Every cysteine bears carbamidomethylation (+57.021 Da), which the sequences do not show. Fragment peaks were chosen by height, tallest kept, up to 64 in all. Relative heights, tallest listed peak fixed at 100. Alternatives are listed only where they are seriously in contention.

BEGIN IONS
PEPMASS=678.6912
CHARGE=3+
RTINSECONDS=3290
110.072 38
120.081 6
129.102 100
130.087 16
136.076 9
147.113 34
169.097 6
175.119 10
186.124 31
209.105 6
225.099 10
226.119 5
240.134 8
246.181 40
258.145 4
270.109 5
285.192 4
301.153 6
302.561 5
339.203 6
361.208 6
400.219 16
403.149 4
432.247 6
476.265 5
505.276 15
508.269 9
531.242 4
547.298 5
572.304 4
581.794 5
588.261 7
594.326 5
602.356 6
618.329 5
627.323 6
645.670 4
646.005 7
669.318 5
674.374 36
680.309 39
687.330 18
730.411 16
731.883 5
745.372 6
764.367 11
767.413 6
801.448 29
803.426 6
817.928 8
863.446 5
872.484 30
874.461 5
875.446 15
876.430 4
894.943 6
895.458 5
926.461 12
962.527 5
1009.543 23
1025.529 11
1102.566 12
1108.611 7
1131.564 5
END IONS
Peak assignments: y_1 +K 147.113; y_2 +V 246.181; y_3 +D 361.208; y_4 +A 432.247; y_6 +GL 602.356; y_8 +GA 730.411; y_9 +A 801.448; y_10 +A 872.484; y_11 +H 1009.543; y_11++ 505.276; y_12 +V 1108.611; y_15++ +PAA 674.374; y_16++ +D 731.883; y_17++ +A 767.413; y_18++ +T 817.928; y_19++ +D 875.446; y_21+++ +GK 645.670; b_3 +VGK 285.192; b_4 +D 400.219; b_6 +TA 572.304; b_7 +D 687.330; b_10 +PAA 926.461; b_11 +V 1025.529; b_12++ +H 581.794; b_17++ 745.372; b_20++ +LAD 894.943; y_1-NH3 130.087; b_7-H2O 669.318; a_2 129.102; int PA 169.097; int GK 186.124; int HA 209.105; int PAA 240.134; int GKD 301.153; int PAAV 339.203; int DTAD 403.149; int PAAVH 476.265; int PAAVHA 547.298; imm. H 110.072; y_21+++ iso1 646.005
Proposed peptide: VGKDTADPAAVHAAGAGLADVK
Match probability: 99%
Not ruled out: none close
Modifications: none
Molecular formula: C87H144N26O30
Precursor mass error: -1.2 ppm
Intensity explained: 76%
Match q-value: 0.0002
Protein: Calponin-homology (CH) domain-containing protein (GEV33_006062, A0A8J6HDC3)
Location: 2412-2433
Organism: Tenebrio molitor
Order not shown by the fragments: G2-K3, P8-A10, G15-A16

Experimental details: Source species: Tenebrio molitor. Recorded for this sample: material: ovary; time: 1 days post-eclosion. Digestion protease: trypsin. MS instrument: Q Exactive HF | fragmentation: HCD.